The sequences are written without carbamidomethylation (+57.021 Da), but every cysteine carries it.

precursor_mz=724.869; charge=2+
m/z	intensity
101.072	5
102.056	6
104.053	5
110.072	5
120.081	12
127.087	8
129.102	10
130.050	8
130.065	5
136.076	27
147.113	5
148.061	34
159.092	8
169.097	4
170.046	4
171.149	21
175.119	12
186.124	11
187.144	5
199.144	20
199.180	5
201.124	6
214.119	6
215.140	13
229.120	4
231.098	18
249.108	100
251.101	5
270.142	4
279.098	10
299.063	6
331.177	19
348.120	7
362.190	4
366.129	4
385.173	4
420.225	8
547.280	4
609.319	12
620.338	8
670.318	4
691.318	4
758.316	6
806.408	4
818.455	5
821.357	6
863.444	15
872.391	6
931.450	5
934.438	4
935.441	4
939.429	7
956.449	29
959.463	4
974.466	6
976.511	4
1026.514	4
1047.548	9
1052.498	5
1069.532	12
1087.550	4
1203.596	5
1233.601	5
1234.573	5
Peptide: VVMGEK[Carbamyl]EGTLITE
Match confidence: uncertain
Measured neutral mass: 1447.723 Da
Assigned peaks: 102.056: imm E, 104.053: imm M, 130.050: y1-H2O, 148.061: y1, 171.149: a2, 187.144: int. TL-CO, 199.144: b2, 215.140: int. TL, 231.098: y2-H2O, 249.108: y2, 362.190: y3, 670.318: b6-NH3, 956.449: b9-H2O, 974.466: b9, 1069.532: b10-H2O, 1087.550: b10

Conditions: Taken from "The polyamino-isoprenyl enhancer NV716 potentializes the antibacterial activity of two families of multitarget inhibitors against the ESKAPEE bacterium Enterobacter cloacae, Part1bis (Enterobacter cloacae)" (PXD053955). The biological material was derived from Enterobacter cloacae. Sample conditions: strain: ATCC 23355; material: cell lysate; extract: streptavidin enrichment of click-labelled proteins. Enzymatic digestion was performed using trypsin. For these measurements the instrument was Q Exactive Plus. Multiply charged fragments may be listed at their singly charged m/z, since the data were charge-deconvoluted.